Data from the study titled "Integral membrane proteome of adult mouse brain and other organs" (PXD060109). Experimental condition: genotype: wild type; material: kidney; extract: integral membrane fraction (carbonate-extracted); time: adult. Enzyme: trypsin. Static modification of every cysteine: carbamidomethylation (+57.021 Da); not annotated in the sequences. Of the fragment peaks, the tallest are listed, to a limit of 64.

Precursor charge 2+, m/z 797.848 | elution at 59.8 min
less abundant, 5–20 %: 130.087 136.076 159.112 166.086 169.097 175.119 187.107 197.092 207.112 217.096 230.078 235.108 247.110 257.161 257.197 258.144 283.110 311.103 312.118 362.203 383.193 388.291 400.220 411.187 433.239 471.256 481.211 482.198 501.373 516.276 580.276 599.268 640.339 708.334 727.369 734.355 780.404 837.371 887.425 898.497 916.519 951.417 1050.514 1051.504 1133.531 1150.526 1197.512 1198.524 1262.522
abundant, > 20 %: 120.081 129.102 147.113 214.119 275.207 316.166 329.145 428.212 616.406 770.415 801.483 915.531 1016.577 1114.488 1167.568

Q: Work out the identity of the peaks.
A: 147.11: y1 +K, 362.20: y3 +SQ, 433.24: y4 +A, 580.28: y5 +M[Oxidation], 708.33: y6 +Q, 837.37: y7 +E, 951.42: y8 +N, 1114.49: y9 +Y, 235.11: b2 +FS, 481.21: b4 +VM[Oxidation], 129.10: y1-18, 130.09: y1-17, 257.16: y2-18, 258.14: y2-17, 516.28: y5-64, 887.43: y8-64, 1197.51: y10-64, 217.10: b2-18, 316.17: b3-18, 207.11: a2, 120.08: F immonium, 136.08: Y immonium, 1198.52: y10-64 M+1

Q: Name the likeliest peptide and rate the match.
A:
1. FSVM[Oxidation]YNEQM[Oxidation]ASQK | 0.99

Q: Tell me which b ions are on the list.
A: b2 and b4.

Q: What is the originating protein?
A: UbiE1 (Tmt1a, Q1XG79), residues 43 to 55.